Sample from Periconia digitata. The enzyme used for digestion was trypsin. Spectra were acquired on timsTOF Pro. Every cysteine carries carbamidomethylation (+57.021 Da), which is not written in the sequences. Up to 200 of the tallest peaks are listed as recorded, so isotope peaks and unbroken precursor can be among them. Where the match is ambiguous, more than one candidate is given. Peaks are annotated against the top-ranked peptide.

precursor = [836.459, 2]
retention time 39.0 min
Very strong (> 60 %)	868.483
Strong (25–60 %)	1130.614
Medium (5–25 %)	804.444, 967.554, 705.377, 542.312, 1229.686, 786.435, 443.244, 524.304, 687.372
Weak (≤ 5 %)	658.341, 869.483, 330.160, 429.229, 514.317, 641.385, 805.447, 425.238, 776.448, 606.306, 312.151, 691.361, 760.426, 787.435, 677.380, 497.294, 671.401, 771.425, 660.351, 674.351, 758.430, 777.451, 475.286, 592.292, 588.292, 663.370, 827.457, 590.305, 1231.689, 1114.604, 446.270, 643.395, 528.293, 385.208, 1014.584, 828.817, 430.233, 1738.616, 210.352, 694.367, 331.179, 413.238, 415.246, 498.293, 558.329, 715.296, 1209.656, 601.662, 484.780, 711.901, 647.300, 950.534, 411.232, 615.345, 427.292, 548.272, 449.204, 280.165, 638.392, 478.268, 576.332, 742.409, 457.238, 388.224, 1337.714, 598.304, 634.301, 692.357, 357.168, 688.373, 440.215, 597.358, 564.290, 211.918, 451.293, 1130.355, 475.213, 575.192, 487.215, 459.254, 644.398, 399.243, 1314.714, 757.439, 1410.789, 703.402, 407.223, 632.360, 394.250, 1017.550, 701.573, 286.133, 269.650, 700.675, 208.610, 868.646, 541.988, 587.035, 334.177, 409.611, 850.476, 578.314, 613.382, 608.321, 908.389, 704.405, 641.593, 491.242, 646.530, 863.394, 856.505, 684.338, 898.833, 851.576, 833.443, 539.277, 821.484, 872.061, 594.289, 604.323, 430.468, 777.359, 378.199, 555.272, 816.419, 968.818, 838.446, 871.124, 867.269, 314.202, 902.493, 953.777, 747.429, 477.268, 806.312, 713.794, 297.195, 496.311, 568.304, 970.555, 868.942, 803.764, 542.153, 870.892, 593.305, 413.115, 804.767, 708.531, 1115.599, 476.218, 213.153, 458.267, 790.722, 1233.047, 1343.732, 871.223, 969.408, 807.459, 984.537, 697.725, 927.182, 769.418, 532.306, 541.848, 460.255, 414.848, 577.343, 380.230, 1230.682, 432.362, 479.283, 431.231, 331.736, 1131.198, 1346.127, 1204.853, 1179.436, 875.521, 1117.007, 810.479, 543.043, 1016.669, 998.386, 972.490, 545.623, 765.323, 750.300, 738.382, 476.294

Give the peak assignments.
868.483 -> y8 | 1130.614 -> y10 | 804.444 -> b7 | 967.554 -> y9 | 705.377 -> b6 | 542.312 -> b5 | 1229.686 -> y11 | 786.435 -> b7-H2O | 443.244 -> b4 | 524.304 -> b5-H2O | 687.372 -> b6-H2O | 658.341 -> y6 | 869.483 -> y8 isotope | 330.160 -> b3 | 429.229 -> internal DTLV | 514.317 -> a5 | 805.447 -> b7 isotope | 425.238 -> b4-H2O | 776.448 -> a7 | 312.151 -> b3-H2O | 787.435 -> b7-H2O isotope | 677.380 -> a6 | 771.425 -> y7 | 777.451 -> a7 isotope | 475.286 -> y9-H2O^2 | 663.370 -> y12-NH3^2 | 827.457 -> parent-H2O^2 | 446.270 -> y4 | 1014.584 -> b9 | 430.233 -> internal DTLV isotope | 950.534 -> y9-NH3 | 615.345 -> y11^2 | 688.373 -> b6-H2O isotope | 459.254 -> internal VYVP | 1410.789 -> b13 | 850.476 -> y8-H2O | 477.268 -> internal TLVY | 460.255 -> internal VYVP isotope | 1230.682 -> y11 isotope

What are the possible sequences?
LDTLVYVPLPDLASR
Chance of being right: 99%